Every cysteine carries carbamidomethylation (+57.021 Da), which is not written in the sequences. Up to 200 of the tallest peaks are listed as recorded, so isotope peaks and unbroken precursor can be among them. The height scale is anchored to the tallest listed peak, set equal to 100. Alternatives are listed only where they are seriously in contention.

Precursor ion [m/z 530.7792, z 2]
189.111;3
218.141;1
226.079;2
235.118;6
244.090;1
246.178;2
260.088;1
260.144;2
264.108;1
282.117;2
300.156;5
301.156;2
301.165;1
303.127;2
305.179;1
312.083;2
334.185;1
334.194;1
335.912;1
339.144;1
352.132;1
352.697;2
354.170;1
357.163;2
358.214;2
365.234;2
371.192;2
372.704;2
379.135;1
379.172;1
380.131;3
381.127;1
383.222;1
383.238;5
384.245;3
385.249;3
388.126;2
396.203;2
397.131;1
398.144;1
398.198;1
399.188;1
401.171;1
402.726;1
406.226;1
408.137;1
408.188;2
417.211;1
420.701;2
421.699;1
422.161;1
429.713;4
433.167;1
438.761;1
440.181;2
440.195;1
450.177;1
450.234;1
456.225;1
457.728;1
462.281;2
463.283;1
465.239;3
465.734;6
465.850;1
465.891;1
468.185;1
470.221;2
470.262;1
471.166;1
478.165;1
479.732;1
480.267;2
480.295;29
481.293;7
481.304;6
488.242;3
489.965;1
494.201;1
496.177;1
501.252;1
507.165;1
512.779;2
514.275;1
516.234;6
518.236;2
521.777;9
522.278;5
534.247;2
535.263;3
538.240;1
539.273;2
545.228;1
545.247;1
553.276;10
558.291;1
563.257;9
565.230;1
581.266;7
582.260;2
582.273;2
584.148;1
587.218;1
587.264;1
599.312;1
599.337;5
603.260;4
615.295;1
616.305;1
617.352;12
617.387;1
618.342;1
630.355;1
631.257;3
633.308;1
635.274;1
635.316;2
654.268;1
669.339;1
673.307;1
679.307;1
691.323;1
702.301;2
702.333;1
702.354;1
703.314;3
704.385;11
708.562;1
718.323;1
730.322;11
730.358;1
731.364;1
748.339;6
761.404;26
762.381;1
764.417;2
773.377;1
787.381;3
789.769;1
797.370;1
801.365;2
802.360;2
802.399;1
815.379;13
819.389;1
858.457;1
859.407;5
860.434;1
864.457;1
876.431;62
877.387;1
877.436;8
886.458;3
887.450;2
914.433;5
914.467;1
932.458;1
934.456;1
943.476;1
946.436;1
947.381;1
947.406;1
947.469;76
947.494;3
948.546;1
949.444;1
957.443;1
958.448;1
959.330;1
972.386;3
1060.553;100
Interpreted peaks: 246.178: y2; 383.238: y3; 480.295: y4; 617.352: y5; 704.385: y6; 352.697: y6 2+; 761.404: y7; 876.431: y8; 947.469: y9; 300.156: b3; 581.266: b6; 815.379: b8; 408.188: b8 2+; 914.433: b9; 457.728: b9 2+; 462.281: y4-H2O; 859.407: y8-NH3; 429.713: y8-H2O 2+; 465.239: y9-H2O 2+; 465.734: y9-NH3 2+; 563.257: b6-H2O; 797.370: b8-H2O; 399.188: b8-H2O 2+; 553.276: a6; 787.381: a8; 886.458: a9; 521.777: prec-H2O 2+; 1060.553: prec; 235.118: internal-HP; 244.090: internal-ADG; 260.088: internal-DGS; 334.185: internal-PHV; 379.172: internal-GSHP; 301.156: b3 M+1; 522.278: prec-H2O 2+ M+1; 582.273: b6 M+1; 877.436: y8 M+1
Best match: IADGSHPHVK [near certain, 99%]
PTMs: none
Calculated mass: 1059.5461 Da
Precursor mass error: -2.2 ppm
Intensity explained: 67%
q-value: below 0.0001
Organism: Caulobacter vibrioides
Measured neutral mass: 1059.544 Da
Order not fixed by the main ion series: none

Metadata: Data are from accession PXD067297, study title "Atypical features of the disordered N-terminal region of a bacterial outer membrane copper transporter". Sample origin: Caulobacter vibrioides NA1000. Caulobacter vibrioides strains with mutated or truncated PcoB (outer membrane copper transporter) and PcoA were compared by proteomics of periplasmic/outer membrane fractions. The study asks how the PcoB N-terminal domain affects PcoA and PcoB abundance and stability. The sample: strain: NA1000; medium: PYE. The digest was prepared with trypsin. Instrument used: timsTOF Pro.